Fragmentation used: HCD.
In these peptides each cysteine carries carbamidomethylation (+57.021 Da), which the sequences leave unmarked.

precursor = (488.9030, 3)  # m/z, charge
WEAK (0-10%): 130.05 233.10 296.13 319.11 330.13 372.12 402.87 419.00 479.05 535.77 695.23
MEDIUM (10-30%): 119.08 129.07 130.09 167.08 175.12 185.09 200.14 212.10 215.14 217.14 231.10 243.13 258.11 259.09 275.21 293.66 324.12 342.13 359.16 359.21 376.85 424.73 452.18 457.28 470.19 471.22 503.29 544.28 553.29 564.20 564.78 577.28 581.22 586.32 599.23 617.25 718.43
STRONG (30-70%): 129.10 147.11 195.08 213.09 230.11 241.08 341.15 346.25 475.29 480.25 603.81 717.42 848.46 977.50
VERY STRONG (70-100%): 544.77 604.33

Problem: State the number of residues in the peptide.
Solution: Residue count: 12.

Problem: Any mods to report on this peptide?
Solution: No modifications to list.

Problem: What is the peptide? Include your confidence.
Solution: EETQEMLEEAKK [99%]

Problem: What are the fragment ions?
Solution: y_1 147.11 | y_2 275.21 | y_3 346.25 | y_4 475.29 | y_5 604.33 | y_6 717.42 | y_6^2 359.21 | y_7 848.46 | y_7^2 424.73 | y_8 977.50 | y_9^2 553.29 | y_10^2 603.81 | y_10^3 402.87 | b_2 259.09 | b_5 617.25 | y_1-H2O 129.10 | y_1-NH3 130.09 | y_4-H2O 457.28 | y_5-H2O 586.32 | y_5-H2O^2 293.66 | y_8-H2O^2 480.25 | y_9-H2O^2 544.28 | y_9-NH3^2 544.77 | b_2-H2O 241.08 | b_3-H2O 342.13 | b_4-H2O 470.19 | b_5-H2O 599.23 | a_2 231.10 | int. AK 200.14 | int. TQ-H2O 212.10 | int. LE-CO 215.14 | int. TQ 230.11 | int. LE 243.13 | int. QE 258.11 | int. EEA 330.13 | int. ETQ-H2O 341.15 | int. ETQ 359.16